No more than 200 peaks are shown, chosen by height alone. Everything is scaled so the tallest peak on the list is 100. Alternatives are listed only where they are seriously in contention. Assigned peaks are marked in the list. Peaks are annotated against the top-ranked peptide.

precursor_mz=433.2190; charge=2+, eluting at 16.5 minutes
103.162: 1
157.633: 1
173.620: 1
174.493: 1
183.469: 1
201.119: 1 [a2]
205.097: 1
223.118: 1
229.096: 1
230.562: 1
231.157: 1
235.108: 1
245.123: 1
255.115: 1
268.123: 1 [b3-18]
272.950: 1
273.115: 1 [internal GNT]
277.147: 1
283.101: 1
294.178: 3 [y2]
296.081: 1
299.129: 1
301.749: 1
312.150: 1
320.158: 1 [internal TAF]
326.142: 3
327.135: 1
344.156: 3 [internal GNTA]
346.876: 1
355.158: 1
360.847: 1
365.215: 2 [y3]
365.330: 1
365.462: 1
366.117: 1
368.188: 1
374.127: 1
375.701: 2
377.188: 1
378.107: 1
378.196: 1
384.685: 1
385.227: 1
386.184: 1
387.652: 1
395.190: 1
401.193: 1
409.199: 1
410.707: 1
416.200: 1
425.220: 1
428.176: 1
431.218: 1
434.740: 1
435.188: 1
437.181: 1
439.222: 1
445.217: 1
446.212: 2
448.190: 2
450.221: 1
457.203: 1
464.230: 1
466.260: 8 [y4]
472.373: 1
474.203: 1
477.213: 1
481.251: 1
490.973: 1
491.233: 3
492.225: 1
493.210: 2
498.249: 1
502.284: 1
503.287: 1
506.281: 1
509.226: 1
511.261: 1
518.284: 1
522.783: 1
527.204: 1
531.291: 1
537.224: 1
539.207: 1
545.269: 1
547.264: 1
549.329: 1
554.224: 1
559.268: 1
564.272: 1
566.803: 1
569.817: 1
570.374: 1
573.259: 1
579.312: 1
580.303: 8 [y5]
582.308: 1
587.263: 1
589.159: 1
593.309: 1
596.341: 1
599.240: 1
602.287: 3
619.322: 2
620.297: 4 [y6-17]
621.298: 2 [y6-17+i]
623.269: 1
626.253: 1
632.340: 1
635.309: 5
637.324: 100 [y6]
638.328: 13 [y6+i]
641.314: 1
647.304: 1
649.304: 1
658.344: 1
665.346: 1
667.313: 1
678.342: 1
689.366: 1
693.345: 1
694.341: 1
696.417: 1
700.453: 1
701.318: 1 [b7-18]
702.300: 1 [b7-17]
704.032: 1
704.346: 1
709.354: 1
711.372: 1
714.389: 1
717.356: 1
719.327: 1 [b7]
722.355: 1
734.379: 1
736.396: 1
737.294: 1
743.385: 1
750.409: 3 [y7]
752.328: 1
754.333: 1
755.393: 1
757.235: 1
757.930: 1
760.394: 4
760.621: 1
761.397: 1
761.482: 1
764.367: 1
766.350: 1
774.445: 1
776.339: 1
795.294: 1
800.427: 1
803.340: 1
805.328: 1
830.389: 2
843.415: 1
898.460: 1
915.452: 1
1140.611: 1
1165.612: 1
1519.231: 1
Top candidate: DLGNTAFK - 0.99
Modifications: none; Error: -12.3 ppm; Matched intensity: 60%; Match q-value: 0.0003; Protein: peptidylprolyl isomerase (PDIGIT_LOCUS15619, A0A9W4XZF4); Location: 248-255; Species: Periconia digitata

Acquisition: Biological source: Periconia digitata. Proteolysis was carried out with trypsin. MS instrument: timsTOF Pro.